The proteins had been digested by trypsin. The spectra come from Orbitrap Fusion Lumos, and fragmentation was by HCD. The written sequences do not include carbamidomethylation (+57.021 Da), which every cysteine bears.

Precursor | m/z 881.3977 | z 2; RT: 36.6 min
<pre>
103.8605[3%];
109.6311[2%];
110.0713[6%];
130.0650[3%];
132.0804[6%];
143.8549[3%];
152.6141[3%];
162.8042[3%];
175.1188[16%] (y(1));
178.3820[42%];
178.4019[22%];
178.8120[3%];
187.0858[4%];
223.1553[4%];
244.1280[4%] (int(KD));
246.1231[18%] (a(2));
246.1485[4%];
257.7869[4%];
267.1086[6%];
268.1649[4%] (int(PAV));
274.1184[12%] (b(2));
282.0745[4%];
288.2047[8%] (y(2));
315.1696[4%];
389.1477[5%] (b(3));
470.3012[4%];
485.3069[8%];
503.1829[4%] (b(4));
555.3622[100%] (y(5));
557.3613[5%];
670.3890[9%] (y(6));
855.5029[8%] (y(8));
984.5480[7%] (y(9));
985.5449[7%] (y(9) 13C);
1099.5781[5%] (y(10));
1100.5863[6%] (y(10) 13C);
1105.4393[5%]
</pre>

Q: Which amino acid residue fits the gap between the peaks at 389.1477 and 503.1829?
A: Spacing 114.0352 -> asparagine (N), residue mass 114.0429.

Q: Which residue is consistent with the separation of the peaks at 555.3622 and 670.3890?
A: The match is aspartate (D): gap 115.0268, residue mass 115.0269.

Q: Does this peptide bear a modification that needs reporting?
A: The answer is no.

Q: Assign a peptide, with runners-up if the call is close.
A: SWDNCDEGKDPAVIR (99%)

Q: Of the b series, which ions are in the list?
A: b2, b3 and b4.

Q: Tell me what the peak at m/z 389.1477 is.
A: The peak at m/z 389.1477 is b(3): the first 3 residues (SWD), charge 1+.